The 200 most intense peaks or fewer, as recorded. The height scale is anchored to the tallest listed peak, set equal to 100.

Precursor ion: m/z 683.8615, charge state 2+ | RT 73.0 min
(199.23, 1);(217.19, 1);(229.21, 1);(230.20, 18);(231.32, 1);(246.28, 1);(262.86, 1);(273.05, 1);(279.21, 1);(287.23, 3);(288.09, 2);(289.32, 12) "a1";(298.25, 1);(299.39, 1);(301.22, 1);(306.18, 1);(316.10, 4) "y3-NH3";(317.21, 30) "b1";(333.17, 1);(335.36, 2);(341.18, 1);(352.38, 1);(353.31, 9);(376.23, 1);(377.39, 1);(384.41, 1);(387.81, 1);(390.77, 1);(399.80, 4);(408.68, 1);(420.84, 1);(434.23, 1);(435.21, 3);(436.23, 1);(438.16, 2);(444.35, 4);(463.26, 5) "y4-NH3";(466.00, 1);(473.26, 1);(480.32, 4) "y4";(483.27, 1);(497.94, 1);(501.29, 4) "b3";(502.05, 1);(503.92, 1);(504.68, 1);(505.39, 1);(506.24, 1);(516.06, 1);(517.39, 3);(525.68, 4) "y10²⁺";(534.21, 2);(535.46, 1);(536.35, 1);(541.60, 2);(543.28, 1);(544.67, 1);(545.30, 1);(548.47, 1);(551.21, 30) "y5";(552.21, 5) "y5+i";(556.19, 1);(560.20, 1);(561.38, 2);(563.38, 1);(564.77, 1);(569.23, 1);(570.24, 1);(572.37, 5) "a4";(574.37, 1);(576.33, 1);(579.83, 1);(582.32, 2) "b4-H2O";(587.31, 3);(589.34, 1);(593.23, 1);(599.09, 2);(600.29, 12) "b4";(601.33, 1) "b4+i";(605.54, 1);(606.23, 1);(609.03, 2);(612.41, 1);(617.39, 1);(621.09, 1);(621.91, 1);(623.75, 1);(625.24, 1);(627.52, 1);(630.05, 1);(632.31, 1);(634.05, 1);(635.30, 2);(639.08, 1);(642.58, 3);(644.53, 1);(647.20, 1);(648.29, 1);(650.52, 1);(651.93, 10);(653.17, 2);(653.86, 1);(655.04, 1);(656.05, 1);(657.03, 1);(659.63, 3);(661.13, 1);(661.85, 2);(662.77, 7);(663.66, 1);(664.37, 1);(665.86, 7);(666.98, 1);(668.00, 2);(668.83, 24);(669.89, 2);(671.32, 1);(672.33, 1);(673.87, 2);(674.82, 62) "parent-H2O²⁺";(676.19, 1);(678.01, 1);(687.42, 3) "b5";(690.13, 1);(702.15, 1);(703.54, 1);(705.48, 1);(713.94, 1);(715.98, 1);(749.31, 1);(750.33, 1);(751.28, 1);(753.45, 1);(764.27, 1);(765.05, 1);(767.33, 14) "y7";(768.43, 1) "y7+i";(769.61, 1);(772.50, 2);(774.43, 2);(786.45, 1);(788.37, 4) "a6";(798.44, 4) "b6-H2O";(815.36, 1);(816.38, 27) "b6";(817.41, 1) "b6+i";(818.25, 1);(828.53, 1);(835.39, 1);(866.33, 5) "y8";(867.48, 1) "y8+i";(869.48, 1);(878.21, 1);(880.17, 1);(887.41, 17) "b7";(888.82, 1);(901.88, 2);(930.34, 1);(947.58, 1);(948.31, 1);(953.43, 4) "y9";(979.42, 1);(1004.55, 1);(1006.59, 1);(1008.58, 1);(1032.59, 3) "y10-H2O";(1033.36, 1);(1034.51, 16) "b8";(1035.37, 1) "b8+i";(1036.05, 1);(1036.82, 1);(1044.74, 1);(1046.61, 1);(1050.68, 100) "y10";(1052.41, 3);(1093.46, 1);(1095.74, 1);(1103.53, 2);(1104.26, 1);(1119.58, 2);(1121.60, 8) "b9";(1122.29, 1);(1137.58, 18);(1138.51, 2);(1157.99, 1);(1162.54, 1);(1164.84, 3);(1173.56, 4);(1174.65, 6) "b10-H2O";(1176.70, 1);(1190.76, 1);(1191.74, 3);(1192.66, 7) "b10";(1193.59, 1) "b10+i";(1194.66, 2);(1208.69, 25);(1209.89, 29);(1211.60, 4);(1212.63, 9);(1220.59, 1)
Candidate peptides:
1. [TMT6plex]-SPSVSEAFSAR (0.99)
Modified residues: a TMT 6/10/11-plex tag on the N-terminus
Molecular formula: C56[13C]4H96N15[15N]O20
Mass error: -0.5 ppm
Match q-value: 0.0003

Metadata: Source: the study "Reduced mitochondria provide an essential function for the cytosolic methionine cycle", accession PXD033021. The sample was obtained from Paratrimastix pyriformis. Conditions of this sample: material: cells; tmt channels: differential centrifugation subcellular fractions (LOPIT). The protease used was trypsin. Acquisition: CID on Orbitrap Fusion. The fragment scans are low resolution (about ±0.5 m/z).